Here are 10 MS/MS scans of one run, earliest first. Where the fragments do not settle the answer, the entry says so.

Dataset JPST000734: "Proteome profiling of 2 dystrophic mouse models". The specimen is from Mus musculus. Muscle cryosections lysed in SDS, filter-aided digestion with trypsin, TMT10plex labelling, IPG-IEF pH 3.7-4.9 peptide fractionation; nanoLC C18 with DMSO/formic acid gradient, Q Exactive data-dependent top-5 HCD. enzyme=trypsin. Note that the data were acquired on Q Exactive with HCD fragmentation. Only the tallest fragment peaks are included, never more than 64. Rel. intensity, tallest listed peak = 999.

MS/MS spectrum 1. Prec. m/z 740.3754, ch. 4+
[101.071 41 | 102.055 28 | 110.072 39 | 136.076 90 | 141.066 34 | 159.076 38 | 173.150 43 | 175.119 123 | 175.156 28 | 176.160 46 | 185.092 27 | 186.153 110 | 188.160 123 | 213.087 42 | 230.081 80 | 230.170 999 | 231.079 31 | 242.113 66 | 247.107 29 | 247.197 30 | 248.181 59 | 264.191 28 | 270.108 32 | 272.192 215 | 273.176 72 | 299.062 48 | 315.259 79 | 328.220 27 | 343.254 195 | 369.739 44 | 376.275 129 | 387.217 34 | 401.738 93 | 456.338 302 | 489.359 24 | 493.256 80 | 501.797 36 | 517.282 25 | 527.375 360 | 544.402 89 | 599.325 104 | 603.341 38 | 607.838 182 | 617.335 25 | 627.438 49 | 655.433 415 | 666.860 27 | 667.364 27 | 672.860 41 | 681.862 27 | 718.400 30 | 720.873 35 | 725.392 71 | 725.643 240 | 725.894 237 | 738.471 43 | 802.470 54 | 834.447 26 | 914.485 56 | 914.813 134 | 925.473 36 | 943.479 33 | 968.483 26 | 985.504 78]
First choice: [TMT6plex]-ILAQM[Oxidation]TGTEYMQDPDEEALRRSR as its M+3 isotope, 0.55
Assignments: 101.071 immonium Q | 102.055 immonium E | 136.076 immonium Y | 175.119 y1+ | 230.170 whole tag | 315.259 a1+ | 343.254 b1+ | 456.338 b2+ | 527.375 b3+ | 627.438 a4+ | 655.433 b4+ | 738.471 b5-CH4SO+ | 802.470 b5+

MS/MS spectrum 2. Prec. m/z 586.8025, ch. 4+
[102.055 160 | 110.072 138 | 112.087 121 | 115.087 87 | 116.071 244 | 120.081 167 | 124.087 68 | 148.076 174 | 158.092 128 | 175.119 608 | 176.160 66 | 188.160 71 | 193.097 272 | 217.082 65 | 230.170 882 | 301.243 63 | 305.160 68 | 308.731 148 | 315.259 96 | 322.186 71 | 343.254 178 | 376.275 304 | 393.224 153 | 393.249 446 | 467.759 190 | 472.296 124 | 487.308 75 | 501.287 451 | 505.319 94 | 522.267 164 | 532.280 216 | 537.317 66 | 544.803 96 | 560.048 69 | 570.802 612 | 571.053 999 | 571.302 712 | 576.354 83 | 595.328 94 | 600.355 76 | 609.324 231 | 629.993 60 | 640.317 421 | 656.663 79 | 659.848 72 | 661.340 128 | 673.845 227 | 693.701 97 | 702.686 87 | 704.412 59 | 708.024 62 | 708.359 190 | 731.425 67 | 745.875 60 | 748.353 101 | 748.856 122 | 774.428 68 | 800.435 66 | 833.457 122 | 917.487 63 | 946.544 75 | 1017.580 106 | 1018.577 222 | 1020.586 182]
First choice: [TMT6plex]-M[Oxidation]K[TMT6plex]DTDSEEE[Methyl]IREAFR, 0.85
Error: +1.1 ppm
Share of listed intensity explained: 53%
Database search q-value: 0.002
Assignments: 102.055 immonium E | 112.087 immonium R-NH3 | 120.081 immonium F | 158.092 y1-NH3+ | 175.119 y1+ | 230.170 whole tag | 305.160 y2-NH3+ | 322.186 y2+ | 393.224 y3+ | 467.759 y7++ | 522.267 y4+ | 532.280 y8++ | 570.802 parent-CH4SO++++ | 571.053 parent-CH4SO++++ M+1 | 571.302 parent-CH4SO++++ M+2 | 640.317 y10++ | 656.663 y14+++ | 661.340 y5-NH3+ | 748.353 y12++ | 748.856 y12++ M+1 | 774.428 y6-NH3+ | 917.487 y7-NH3+

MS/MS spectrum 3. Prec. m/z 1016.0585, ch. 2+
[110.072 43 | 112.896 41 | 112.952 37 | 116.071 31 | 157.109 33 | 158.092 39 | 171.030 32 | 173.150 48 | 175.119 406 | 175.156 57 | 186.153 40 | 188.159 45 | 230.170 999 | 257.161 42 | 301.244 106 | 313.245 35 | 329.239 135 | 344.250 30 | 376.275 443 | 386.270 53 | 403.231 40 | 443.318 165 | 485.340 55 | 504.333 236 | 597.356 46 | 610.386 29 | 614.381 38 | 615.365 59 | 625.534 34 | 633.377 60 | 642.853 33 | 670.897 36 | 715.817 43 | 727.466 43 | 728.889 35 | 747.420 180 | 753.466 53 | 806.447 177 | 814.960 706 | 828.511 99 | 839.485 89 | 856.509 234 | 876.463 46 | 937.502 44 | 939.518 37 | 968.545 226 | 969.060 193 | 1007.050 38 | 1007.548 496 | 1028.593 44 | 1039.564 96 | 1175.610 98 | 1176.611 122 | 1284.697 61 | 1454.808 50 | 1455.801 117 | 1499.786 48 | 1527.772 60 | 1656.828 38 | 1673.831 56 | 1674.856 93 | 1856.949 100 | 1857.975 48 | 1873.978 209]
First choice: [TMT6plex]-VRELEGE[Methyl]VENEQK[TMT6plex], 0.85
Error: -1.2 ppm
Share of listed intensity explained: 52%
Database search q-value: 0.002
Assignments: 230.170 whole tag | 301.244 a1+ | 329.239 b1+ | 376.275 y1+ | 485.340 b2+ | 504.333 y2+ | 597.356 b3-NH3+ | 614.381 b3+ | 615.365 y3-H2O+ | 633.377 y3+ | 642.853 b9++ | 727.466 b4+ | 747.420 y4+ | 828.511 a5+ | 839.485 b5-NH3+ | 856.509 b5+ | 876.463 y5+ | 1007.050 parent-H2O++ | 1007.548 parent-NH3++ | 1039.564 b7-NH3+ | 1175.610 y8+ | 1176.611 y8+ M+1 | 1284.697 b9+ | 1499.786 a11+ | 1527.772 b11+

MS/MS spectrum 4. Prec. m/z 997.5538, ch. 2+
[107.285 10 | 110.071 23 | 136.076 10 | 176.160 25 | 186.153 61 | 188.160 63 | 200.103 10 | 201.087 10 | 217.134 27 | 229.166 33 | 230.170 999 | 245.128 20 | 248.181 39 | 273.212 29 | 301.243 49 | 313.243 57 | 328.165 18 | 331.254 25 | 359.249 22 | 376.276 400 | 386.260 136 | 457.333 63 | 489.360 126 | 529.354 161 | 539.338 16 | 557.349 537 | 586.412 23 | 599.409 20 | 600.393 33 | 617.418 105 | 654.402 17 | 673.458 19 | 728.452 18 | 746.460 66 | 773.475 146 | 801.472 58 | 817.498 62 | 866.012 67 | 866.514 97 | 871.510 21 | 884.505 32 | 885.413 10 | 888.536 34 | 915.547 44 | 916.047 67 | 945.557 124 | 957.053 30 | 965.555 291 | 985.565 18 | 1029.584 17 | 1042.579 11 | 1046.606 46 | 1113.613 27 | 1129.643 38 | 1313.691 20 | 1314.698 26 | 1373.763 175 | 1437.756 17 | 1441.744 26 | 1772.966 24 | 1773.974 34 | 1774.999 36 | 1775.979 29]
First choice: [TMT6plex]-VK[Succinyl]PFM[Oxidation]TGAAEQIK[TMT6plex], 0.90
Error: -1.5 ppm
Share of listed intensity explained: 77%
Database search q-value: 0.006
Assignments: 200.103 internal GAA | 230.170 whole tag | 301.243 a1+ | 359.249 y1-NH3+ | 376.276 y1+ | 489.360 y2+ | 529.354 a2+ | 539.338 b2-H2O+ | 557.349 b2+ | 599.409 y3-H2O+ | 600.393 y3-NH3+ | 617.418 y3+ | 654.402 b3+ | 728.452 y4-H2O+ | 746.460 y4+ | 773.475 a4+ | 801.472 b4+ | 817.498 y5+ | 871.510 y6-NH3+ | 884.505 b5-CH4SO+ | 888.536 y6+ | 945.557 y7+ | 965.555 parent-CH4SO++ | 1029.584 y8-NH3+ | 1042.579 b7-CH4SO+ | 1046.606 y8+ | 1113.613 b8-CH4SO+ | 1129.643 y9-CH4SO+ | 1313.691 b10-CH4SO+ | 1314.698 b10-CH4SO+ M+1 | 1373.763 y11-CH4SO+ | 1437.756 y11+ | 1441.744 b11-CH4SO+

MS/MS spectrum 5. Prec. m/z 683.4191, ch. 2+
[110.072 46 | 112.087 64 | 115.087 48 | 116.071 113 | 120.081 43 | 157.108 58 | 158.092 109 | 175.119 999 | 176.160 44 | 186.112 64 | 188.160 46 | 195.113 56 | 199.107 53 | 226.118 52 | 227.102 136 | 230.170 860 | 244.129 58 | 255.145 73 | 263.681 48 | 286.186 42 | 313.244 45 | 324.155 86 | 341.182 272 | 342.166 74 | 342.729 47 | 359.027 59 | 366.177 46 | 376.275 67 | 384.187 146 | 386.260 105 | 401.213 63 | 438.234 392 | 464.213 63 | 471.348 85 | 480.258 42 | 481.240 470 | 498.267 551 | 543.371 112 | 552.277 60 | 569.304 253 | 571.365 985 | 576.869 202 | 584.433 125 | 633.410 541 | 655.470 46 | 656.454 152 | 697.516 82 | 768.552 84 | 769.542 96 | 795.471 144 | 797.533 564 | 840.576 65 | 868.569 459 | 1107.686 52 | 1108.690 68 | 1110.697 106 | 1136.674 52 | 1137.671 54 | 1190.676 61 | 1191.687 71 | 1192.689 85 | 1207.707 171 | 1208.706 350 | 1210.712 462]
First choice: [TMT6plex]-IK[Succinyl]IIAPPER, 0.90
Error: +0.4 ppm
Share of listed intensity explained: 59%
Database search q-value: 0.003
Assignments: 112.087 immonium R-NH3 | 157.108 y1-H2O+ | 158.092 y1-NH3+ | 175.119 y1+ | 195.113 internal PP | 199.107 internal PE-CO | 227.102 internal PE | 230.170 whole tag | 324.155 internal PPE | 384.187 y3-NH3+ | 401.213 y3+ | 480.258 y4-H2O+ | 481.240 y4-NH3+ | 498.267 y4+ | 543.371 a2+ | 552.277 y5-NH3+ | 569.304 y5+ | 571.365 b2+ | 656.454 a3+ | 769.542 a4+ | 795.471 y7+ | 797.533 b4+ | 840.576 a5+ | 868.569 b5+

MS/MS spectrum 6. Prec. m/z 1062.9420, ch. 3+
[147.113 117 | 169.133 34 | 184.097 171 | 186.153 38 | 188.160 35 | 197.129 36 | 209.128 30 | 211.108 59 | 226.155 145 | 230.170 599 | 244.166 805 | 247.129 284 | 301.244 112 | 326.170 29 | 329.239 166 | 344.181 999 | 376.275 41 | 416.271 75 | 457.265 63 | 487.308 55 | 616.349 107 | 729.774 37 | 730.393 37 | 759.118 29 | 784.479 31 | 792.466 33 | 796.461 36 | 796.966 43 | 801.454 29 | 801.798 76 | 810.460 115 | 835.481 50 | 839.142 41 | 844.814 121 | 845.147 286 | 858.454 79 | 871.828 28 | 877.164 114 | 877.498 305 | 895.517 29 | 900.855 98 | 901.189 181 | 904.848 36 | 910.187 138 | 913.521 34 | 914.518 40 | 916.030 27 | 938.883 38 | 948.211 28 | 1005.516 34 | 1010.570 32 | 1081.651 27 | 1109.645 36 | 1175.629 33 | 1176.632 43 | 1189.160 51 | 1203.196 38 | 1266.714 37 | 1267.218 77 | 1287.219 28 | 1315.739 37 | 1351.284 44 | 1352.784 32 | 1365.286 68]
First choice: [TMT6plex]-VSAENQFGISK[TMT6plex]PLK[Succinyl]SEEPVIPK[TMT6plex] as its M+2 isotope, 0.40
Assignments: 230.170 whole tag | 301.244 a1+ | 329.239 b1+ | 376.275 y1+ | 416.271 b2+ | 487.308 b3+ | 616.349 b4+ | 730.393 b5+ | 801.454 b11-H2O++ | 810.460 b11++ | 858.454 b6+ | 1005.516 b7+ | 1081.651 y15-H2O++ | 1109.645 y8-H2O+ | 1175.629 b9+ | 1176.632 b9+ M+1

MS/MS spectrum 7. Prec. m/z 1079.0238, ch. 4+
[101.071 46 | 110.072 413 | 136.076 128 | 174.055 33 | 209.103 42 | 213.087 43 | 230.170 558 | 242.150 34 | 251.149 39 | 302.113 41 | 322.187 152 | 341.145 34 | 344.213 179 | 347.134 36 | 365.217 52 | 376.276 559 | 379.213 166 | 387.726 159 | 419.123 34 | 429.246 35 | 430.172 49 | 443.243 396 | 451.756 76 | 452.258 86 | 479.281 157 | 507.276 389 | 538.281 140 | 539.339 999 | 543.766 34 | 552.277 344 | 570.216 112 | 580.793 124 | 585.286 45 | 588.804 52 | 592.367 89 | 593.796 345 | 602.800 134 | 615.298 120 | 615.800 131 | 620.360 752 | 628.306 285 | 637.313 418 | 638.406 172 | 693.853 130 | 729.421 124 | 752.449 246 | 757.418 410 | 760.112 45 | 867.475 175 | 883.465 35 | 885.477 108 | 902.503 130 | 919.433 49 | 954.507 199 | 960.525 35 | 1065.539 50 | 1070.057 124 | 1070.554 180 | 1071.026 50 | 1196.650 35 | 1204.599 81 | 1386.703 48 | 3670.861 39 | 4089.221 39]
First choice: [TMT6plex]-NYLHQWTC[Carbamidomethyl]LPDQNDVIHARQAYDLQSDNM[Oxidation]YK[TMT6plex] as its M+2 isotope, 0.25 or [TMT6plex]-NYLHQW[Oxidation]TC[Carbamidomethyl]LPDQNDVIHARQAYDLQSDNMYK[TMT6plex] as its M+2 isotope, 0.15 or [TMT6plex]-NYLHQWTC[Carbamidomethyl]LPDQN[Deamidated]DVIHARQAYDLQSDNM[Oxidation]YK[TMT6plex] as its M+1 isotope, 0.05
Assignments, taking the likeliest candidate: 101.071 immonium Q | 110.072 immonium H | 136.076 immonium Y | 209.103 internal HA | 213.087 internal PD | 230.170 whole tag | 242.150 internal LQ | 251.149 internal LH | 322.187 internal IHA | 341.145 internal PDQ | 344.213 b1+ | 376.276 y1+ | 379.213 b4++ | 443.243 b5++ | 479.281 a2+ | 507.276 b2+ | 539.339 y2+ | 570.216 internal PDQND | 592.367 a3+ | 620.360 b3+ | 729.421 a4+ | 757.418 b4+ | 867.475 b5-H2O+ | 885.477 b5+

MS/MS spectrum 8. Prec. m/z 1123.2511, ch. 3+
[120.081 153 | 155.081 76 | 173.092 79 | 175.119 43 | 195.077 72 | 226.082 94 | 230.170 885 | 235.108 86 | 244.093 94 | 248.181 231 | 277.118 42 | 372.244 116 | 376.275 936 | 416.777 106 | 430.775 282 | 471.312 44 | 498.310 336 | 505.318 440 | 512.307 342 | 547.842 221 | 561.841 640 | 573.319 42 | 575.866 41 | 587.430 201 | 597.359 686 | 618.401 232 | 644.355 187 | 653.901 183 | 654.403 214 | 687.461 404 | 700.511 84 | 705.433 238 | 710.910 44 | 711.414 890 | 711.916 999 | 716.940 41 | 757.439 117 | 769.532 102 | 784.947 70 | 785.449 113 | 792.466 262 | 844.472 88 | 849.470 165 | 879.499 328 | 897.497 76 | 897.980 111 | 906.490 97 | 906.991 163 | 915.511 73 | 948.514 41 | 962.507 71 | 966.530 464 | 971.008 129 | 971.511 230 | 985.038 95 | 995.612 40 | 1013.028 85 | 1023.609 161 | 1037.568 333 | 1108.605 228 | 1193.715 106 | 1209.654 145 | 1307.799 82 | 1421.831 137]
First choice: [TMT6plex]-K[TMT6plex]LC[Carbamidomethyl]YVALDFENEM[Oxidation]ATAASSSSLEK[TMT6plex], 0.99
Error: +0.6 ppm
Share of listed intensity explained: 80%
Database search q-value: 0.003
Assignments: 120.081 immonium F | 155.081 internal AT-H2O | 173.092 internal AT | 226.082 internal EN-H2O | 230.170 whole tag | 244.093 internal EN | 277.118 internal FE | 376.275 y1+ | 430.775 b3++ | 505.318 y2+ | 512.307 b4++ | 561.841 b5++ | 587.430 b1+ | 597.359 b6++ | 618.401 y3+ | 653.901 b7++ | 654.403 b7++ M+1 | 700.511 b2+ | 705.433 y4+ | 711.414 b8++ | 711.916 b8++ M+1 | 784.947 b9++ | 785.449 b9++ M+1 | 792.466 y5+ | 849.470 b10++ | 879.499 y6+ | 897.980 b11-NH3++ | 906.490 b11++ | 906.991 b11++ M+1 | 948.514 y7-H2O+ | 962.507 b12-NH3++ | 966.530 y7+ | 971.008 b12++ | 971.511 b12++ M+1 | 995.612 a4+ | 1023.609 b4+ | 1037.568 y8+ | 1108.605 y9+ | 1193.715 b6+ | 1209.654 y10+ | 1421.831 b8+

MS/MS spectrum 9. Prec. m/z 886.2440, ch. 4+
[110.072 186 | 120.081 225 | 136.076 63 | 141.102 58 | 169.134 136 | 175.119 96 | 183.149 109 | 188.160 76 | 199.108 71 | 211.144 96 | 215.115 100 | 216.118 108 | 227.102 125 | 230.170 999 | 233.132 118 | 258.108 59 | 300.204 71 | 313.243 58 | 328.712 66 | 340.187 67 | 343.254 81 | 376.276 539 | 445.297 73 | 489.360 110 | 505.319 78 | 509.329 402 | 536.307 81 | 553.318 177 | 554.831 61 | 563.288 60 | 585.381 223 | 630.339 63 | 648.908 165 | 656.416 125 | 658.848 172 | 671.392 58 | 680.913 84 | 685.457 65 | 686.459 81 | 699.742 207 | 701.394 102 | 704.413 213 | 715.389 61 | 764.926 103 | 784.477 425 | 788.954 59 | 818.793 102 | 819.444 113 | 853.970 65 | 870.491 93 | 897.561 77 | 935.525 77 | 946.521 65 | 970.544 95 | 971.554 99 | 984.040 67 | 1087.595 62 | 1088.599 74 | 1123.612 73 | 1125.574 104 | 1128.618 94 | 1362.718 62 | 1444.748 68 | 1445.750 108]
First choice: [TMT6plex]-LLEAQIATGGIIDPK[Succinyl]ESHRLPVDM[Oxidation]AYK[TMT6plex] as its M+2 isotope, 0.35
Assignments: 110.072 immonium H | 136.076 immonium Y | 230.170 whole tag | 343.254 b1+ | 376.276 y1+ | 585.381 b3+ | 656.416 b4+ | 784.477 b5+ | 897.561 b6+

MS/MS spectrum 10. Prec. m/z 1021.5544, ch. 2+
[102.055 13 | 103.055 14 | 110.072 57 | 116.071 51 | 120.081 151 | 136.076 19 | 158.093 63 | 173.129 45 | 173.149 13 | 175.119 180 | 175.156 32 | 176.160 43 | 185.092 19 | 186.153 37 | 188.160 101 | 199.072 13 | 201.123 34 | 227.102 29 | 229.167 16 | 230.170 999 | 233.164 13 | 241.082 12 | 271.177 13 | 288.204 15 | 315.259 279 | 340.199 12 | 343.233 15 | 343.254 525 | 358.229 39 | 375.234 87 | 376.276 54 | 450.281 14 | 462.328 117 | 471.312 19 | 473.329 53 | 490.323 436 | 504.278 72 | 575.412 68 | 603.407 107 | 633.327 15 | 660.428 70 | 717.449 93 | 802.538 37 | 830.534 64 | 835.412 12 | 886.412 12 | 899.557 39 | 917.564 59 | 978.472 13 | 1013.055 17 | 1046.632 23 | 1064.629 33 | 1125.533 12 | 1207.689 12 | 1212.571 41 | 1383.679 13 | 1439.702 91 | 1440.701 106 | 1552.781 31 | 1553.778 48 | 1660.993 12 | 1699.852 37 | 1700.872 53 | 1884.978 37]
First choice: unknown